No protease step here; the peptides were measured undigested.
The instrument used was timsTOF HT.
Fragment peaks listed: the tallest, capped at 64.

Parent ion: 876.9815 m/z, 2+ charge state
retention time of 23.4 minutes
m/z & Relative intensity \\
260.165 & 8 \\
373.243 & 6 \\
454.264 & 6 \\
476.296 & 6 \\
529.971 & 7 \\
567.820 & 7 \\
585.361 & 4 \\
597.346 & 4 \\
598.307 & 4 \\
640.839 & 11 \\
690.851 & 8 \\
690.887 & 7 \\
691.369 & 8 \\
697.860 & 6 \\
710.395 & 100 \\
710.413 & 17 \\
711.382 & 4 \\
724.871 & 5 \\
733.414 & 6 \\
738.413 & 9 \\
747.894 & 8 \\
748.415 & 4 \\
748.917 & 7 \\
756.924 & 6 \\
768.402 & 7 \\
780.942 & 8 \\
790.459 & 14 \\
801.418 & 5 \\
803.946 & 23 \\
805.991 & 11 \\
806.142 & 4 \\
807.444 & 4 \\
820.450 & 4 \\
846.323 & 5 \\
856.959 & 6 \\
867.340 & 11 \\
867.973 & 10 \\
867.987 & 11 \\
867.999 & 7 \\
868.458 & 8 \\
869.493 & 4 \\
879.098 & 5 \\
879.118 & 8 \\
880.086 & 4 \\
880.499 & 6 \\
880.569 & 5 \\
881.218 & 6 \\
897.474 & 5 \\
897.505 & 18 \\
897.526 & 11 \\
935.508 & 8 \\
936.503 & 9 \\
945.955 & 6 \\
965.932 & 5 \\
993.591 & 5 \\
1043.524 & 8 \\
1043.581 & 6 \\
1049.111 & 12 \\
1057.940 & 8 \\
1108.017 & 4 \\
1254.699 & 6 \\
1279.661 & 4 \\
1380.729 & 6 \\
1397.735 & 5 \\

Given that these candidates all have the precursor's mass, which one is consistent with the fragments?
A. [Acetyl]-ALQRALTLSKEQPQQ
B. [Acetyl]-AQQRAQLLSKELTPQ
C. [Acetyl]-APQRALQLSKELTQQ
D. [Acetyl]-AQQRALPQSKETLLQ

D, which is [Acetyl]-AQQRALPQSKETLLQ. b and y ions that find a matching peak: 2 for A, 2 for B, 3 for C and 10 for D.

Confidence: very high
Assignments: y2+ 260.165 | y3+ 373.243 | b6+ 710.395 | b13-H2O++ 738.413 | b14++ 803.946 | b7+ 807.444 | y14++ 820.450 | p-H2O++ 867.973 | p-NH3++ 868.458 | b8+ 935.508 | b8+ iso1 936.503 | y9+ 1043.581 | b11+ 1279.661 | b12+ 1380.729